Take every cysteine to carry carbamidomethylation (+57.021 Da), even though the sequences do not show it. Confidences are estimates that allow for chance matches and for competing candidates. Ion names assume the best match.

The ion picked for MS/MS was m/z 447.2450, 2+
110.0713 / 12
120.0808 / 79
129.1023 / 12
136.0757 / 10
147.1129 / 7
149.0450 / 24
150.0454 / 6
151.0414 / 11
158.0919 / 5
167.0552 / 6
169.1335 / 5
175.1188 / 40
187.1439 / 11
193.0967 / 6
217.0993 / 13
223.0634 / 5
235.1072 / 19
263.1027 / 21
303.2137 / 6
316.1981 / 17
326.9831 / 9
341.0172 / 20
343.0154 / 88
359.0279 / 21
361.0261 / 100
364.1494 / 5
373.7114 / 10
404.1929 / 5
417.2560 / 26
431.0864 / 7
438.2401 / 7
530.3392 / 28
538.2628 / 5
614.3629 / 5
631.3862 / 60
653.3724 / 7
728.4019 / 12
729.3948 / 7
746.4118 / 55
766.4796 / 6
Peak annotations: {"imm. F": 120.0808, "y5": 631.3862, "y6": 746.4118, "y1": 175.1188, "y4": 530.3392, "y3": 417.2560, "b2": 263.1027, "a2": 235.1072, "y5²⁺": 316.1981, "y6-H2O": 728.4019, "y6²⁺": 373.7114, "prec-H2O²⁺": 438.2401, "y6-NH3": 729.3948, "y2": 303.2137, "y5-NH3": 614.3629, "y1-NH3": 158.0919, "b3": 364.1494}
Candidate: FDTLNKR (prob. 0.99)
Molecular formula: C39H64N12O12 | Calculated monoisotopic mass: 892.4767 Da | Error: -1.4 ppm | Intensity explained: 51% | Organism: Bos taurus | Measured neutral mass: 892.475 Da | Termini: one end was not made by the enzyme | Residues the ladder does not order: none

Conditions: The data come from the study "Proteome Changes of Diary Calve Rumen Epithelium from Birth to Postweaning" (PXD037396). Origin (species): Bos taurus. Sample conditions: strain: Holstein; material: rumen epithelium. Cleaved with trypsin. The mass spectrometer used was Q Exactive HF, with HCD as the fragmentation method.